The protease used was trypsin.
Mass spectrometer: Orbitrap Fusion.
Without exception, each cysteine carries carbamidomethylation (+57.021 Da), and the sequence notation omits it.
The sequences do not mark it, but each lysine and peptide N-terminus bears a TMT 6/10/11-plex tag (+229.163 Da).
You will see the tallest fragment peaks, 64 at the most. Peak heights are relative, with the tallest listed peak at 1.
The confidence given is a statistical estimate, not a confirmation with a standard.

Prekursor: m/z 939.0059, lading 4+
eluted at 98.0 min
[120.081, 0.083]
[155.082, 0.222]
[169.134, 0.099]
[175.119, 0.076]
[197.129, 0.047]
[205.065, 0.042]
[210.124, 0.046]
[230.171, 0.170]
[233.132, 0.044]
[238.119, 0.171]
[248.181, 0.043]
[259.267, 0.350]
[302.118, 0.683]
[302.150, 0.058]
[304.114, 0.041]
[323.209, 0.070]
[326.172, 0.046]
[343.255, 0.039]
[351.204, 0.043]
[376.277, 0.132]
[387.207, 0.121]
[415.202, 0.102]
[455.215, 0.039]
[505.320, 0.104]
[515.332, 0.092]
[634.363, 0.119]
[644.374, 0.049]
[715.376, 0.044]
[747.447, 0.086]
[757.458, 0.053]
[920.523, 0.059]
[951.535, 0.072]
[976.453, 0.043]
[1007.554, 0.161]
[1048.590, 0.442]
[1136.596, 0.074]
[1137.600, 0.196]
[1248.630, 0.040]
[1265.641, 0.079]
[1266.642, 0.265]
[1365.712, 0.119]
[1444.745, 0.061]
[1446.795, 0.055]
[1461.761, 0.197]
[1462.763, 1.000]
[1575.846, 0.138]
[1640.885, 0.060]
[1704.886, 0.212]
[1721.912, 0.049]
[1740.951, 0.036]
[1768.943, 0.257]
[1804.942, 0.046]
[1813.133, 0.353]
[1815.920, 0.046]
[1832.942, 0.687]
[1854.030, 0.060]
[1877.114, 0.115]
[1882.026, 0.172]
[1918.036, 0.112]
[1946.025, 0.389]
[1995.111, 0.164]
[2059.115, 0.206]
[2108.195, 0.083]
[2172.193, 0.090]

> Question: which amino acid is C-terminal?
The residue is lysine (K).

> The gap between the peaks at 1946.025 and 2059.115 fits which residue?
That is a gap of 113.090, so it matches leucine or isoleucine (L/I) (residue mass 113.084).

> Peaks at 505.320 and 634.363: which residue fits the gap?
For a gap of 129.043, the match is glutamate (E), with residue mass 129.043.

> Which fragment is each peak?
120.081: Imm-F, 230.171: cleaved tag, 302.150: int. PGF, 376.277: y1, 505.320: y2, 634.363: y3, 715.376: b4, 747.447: y4, 951.535: y6, 976.453: b6, 1048.590: y7, 1446.795: b8, 1575.846: b9, 1640.885: b10-CH4SO, 1704.886: b10, 1768.943: b11-CH4SO, 1804.942: a11, 1815.920: b11-NH3, 1832.942: b11, 1882.026: b12-CH4SO, 1918.036: a12, 1946.025: b12, 1995.111: b13-CH4SO, 2059.115: b13, 2108.195: b14-CH4SO, 2172.193: b14

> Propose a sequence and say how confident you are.
1) YHGQM[+15.9949]NIKEEQIILFESGIPGFLEEK | 99%

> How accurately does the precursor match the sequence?
Calculated m/z: 939.0099; error: -4.2 ppm.

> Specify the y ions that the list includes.
y1, y2, y3, y4, y6 and y7.